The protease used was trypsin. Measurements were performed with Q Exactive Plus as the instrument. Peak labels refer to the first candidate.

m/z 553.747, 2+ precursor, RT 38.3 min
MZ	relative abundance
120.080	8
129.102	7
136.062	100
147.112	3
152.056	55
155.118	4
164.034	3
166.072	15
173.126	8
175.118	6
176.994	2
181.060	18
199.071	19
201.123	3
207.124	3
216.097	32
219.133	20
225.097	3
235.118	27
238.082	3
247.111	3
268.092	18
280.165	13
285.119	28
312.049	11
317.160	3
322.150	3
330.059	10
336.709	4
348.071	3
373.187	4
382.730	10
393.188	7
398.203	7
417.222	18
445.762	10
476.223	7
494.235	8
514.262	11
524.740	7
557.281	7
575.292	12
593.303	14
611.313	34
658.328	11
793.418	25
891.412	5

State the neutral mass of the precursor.
The m/z less the proton mass (1.00728), all multiplied by 2, is 1105.479 Da.

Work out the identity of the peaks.
199.071 = b2-NH3, 201.123 = y2-H2O, 216.097 = b2, 219.133 = y2, 285.119 = b3-H3PO4, 322.150 = int PHS, 393.188 = int PHSA, 398.203 = b4-H3PO4, 494.235 = int PHSAT, 514.262 = y5, 593.303 = y6-H2O, 611.313 = y6, 793.418 = y8-H3PO4

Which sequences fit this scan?
SQS[+79.9663]LPHSATV
Est. probability: 0.99

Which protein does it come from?
TBC1 domain family member 22A (TBC1D22A, Q8WUA7), residues 165 to 174.

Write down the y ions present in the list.
y2, y5 and y6.

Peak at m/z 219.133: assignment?
The ion at m/z 219.133 is y2, corresponding to the last 2 residues (TV), charge 1+.